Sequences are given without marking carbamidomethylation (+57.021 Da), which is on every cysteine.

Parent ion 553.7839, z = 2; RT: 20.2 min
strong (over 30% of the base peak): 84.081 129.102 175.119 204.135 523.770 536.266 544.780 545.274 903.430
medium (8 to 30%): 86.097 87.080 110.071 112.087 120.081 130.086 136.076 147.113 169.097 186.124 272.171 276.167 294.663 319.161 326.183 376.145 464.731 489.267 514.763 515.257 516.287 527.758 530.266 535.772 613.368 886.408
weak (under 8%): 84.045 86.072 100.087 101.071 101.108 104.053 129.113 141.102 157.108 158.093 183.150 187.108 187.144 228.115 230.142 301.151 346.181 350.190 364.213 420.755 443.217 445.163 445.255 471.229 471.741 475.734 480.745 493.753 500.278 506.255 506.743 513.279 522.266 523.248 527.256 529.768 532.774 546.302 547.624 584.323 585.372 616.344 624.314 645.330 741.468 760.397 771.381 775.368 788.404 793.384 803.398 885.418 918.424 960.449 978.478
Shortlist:
1. QGRELGFDGK (prob. 0.99)
Monoisotopic mass: 1105.5516 Da
Mass error: +1.5 ppm
Share of listed intensity explained: 54%
Bonds covered: 5 of 9
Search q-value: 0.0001
From protein: Citrate lyase beta subunit (citE, Q0REF5)
Protein's organism: Frankia alni
Observed mass: 1105.553 Da
Marked peaks: 84.045 = immonium E-H2O, 84.081 = immonium K-NH3, 86.097 = immonium L/I, 101.071 = a1, 101.108 = immonium K, 112.087 = immonium R-NH3, 120.081 = immonium F, 129.102 = y1-H2O, 129.113 = immonium R, 130.086 = y1-NH3, 147.113 = y1, 158.093 = a2, 186.124 = y2-H2O, 187.108 = y2-NH3, 204.135 = y2, 301.151 = y3-H2O, 319.161 = y3, 443.217 = b8-H2O++, 471.229 = b4, 480.745 = y9-H2O++, 523.248 = y5, 544.780 = precursor-H2O++, 545.274 = precursor-NH3++, 584.323 = b5, 624.314 = b6-NH3, 771.381 = b7-NH3, 788.404 = b7, 885.418 = b8-H2O, 886.408 = b8-NH3, 903.430 = b8, 960.449 = b9
Probable co-eluting peptide: RIETLKDGTEAVGNR, 3+, precursor 553.63. Ions: 175.119 = y1, 346.181 = y3, 516.287 = y5, 613.368 = b5, 645.330 = y6, 803.398 = y8, 918.424 = y9

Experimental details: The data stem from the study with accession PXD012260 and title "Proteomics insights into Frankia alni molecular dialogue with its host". The biological source of the sample is Frankia alni ACN14a. Conditions of this sample: strain: ACN14a. The digesting enzyme was trypsin. The mass spectrometer was Q Exactive.